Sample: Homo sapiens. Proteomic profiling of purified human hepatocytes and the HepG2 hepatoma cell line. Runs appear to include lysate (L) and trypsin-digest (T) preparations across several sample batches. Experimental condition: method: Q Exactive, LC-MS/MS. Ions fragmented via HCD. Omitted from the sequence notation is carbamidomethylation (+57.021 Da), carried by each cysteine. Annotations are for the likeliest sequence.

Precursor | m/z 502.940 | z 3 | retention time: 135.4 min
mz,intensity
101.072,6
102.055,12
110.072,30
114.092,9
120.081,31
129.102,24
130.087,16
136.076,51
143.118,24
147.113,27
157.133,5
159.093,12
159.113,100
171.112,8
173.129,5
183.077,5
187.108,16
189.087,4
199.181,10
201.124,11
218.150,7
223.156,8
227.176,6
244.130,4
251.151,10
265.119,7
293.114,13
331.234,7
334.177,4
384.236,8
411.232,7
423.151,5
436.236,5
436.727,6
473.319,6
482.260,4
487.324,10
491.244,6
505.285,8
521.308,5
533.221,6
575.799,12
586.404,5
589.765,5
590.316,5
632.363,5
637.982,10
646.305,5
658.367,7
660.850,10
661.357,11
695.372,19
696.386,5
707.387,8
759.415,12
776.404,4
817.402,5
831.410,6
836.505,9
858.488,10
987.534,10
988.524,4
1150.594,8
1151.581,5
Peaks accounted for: a2 159.113; imm(Y) 136.076; imm(F) 120.081; imm(H) 110.072; y1 147.113; internal GI-CO 143.118; y1-H2O 129.102; b2 187.108; y1-NH3 130.087; internal YE 293.114; imm(E) 102.055; y9^2 575.799; y6 759.415; internal VT 201.124; y11^2 13C 661.357; y11^2 660.850; y7 858.488; y8 987.534; y9 1150.594; internal GI 171.112; y5 658.367; internal YE-CO 265.119; imm(Q) 101.072; internal VT-CO 173.129; y4 521.308; b3 244.130; internal GIY 334.177
Leading candidate: SVGIYEVTHQFVK (0.99)
Mods: none; Molecular formula: C70H107N17O20; Theoretical neutral mass: 1505.7878 Da; Intensity explained: 65%; Cleavages seen: 9 of 12; Protein: CXXC motif containing zinc binding protein (CZIB, Q9NWV4); Location: 147-159; Taxon: Homo sapiens; Observed mass: 1505.798 Da; Order not shown by the fragments: S1-V2, Q10-V12